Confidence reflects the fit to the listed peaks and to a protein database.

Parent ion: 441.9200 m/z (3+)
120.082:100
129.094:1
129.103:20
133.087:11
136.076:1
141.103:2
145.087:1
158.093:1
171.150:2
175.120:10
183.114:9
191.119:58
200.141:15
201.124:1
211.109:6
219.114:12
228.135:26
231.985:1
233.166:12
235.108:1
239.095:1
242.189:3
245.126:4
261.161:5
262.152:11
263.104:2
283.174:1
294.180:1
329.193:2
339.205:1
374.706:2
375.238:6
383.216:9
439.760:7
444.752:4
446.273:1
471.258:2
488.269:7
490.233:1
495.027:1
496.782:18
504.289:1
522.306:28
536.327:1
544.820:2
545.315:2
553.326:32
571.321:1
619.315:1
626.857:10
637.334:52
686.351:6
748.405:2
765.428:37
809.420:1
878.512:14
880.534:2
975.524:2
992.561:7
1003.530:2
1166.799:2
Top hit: AFLNLKDFISR, 0.99
Modifications: none
Molecular formula: C62H98N16O16
Theoretical neutral mass: 1322.7347 Da
Precursor error: +2.6 ppm
Taxon: Homo sapiens
Precursor neutral mass: 1322.738 Da
Peak assignments: 120.082: immonium F, 158.093: y(1)-NH3+, 175.120: y(1)+, 183.114: int. IS-H2O, 191.119: a(2)+, 200.141: int. LN-CO, 201.124: int. IS, 219.114: b(2)+, 228.135: int. LN, 233.166: int. FL-CO, 235.108: int. DF-CO, 242.189: int. LK, 245.126: y(2)-NH3+, 261.161: int. FL, 262.152: y(2)+, 263.104: int. DF, 374.706: y(6)-NH3++, 375.238: y(3)+, 383.216: y(6)++, 439.760: y(7)++, 471.258: int. NLKD, 488.269: y(8)-NH3++, 496.782: y(8)++, 504.289: y(4)-H2O+, 522.306: y(4)+, 553.326: y(9)++, 626.857: y(10)++, 637.334: y(5)+, 748.405: y(6)-NH3+, 765.428: y(6)+, 878.512: y(7)+, 975.524: y(8)-NH3+, 992.561: y(8)+

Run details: Species of origin: Homo sapiens. Fragmentation was carried out by HCD.